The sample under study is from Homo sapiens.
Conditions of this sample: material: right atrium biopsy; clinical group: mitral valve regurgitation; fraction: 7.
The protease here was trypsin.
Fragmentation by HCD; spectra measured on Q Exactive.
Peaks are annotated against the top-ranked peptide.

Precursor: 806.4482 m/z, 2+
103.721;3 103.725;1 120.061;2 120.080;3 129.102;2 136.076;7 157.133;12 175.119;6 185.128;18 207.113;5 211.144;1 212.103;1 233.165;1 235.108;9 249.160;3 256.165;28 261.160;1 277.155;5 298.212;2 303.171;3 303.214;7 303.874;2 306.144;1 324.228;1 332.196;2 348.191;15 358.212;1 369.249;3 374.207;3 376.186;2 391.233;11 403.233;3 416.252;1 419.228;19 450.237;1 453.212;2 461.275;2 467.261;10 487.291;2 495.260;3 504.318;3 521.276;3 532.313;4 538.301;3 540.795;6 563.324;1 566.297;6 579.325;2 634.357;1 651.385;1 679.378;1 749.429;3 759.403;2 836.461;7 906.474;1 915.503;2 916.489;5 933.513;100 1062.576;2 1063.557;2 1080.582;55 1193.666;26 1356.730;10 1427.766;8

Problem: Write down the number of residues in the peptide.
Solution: 14 residues long.

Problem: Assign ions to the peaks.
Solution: 120.080 = immonium F; 136.076 = immonium Y; 157.133 = a2+; 175.119 = y1+; 185.128 = b2+; 207.113 = int AY-CO; 233.165 = int LF-CO; 235.108 = int AY; 249.160 = int YL-CO; 256.165 = b3+; 261.160 = int LF; 277.155 = int YL; 303.214 = y2+; 348.191 = int IAY; 358.212 = int LFP; 391.233 = a4+; 419.228 = b4+; 461.275 = int IAYL; 467.261 = y8++; 495.260 = int AYLF; 504.318 = a5+; 521.276 = int YLFP; 532.313 = b5+; 540.795 = y9++; 579.325 = y4+; 651.385 = a6+; 679.378 = b6+; 749.429 = y6+; 836.461 = y7+; 915.503 = y8-H2O+; 916.489 = y8-NH3+; 933.513 = y8+; 1062.576 = y9-H2O+; 1063.557 = y9-NH3+; 1080.582 = y9+; 1193.666 = y10+; 1356.730 = y11+; 1427.766 = y12+

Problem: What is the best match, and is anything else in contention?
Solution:
  AIAYLFPSGLFEKR - 0.99